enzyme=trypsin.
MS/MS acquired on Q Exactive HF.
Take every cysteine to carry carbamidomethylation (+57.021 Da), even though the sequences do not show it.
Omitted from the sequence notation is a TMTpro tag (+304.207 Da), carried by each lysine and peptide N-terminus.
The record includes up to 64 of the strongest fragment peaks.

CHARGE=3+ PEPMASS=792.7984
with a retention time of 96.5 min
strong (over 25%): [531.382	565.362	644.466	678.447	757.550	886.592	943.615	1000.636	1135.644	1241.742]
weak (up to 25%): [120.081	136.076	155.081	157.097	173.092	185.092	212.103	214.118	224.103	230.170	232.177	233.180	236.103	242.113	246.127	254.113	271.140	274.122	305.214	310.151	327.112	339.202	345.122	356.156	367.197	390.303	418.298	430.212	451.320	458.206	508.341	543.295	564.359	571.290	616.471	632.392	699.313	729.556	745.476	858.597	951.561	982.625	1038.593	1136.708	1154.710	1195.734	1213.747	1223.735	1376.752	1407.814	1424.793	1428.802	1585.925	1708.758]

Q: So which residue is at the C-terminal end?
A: That is lysine (K).

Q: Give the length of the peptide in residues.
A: Peptide length = 18 residues.

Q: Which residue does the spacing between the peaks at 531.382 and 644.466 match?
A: The gap amounts to 113.084; the matching residue is leucine or isoleucine (L/I) at residue mass 113.084.

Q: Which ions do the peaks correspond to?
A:
155.081 → internal GP
157.097 → internal SP-CO
185.092 → internal SP
212.103 → internal GGP
224.103 → internal PGS-H2O
242.113 → internal PGS
246.127 → internal CL-CO
274.122 → internal CL
305.214 → tag ion
327.112 → internal PSC-H2O
345.122 → internal PSC
390.303 → a1
418.298 → b1
451.320 → y1
458.206 → internal PSCL
508.341 → y2
531.382 → b2
565.362 → y3
571.290 → internal PSCLL
616.471 → a3
644.466 → b3
678.447 → y4
729.556 → a4
757.550 → b4
858.597 → a5
886.592 → b5
943.615 → b6
951.561 → y6
982.625 → b7-H2O
1000.636 → b7
1038.593 → y7
1135.644 → y8
1136.708 → b9-H2O
1154.710 → b9
1213.747 → a10
1223.735 → b10-H2O
1241.742 → b10
1376.752 → y11
1407.814 → b12-H2O

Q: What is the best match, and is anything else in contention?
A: LLLLEGGPGSPSCLLGGK
Match confidence: confident
Alternatives: none in contention

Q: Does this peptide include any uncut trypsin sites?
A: Count: 0.

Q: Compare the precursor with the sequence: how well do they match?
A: Calculated m/z 792.7987 implies an error of -0.4 ppm.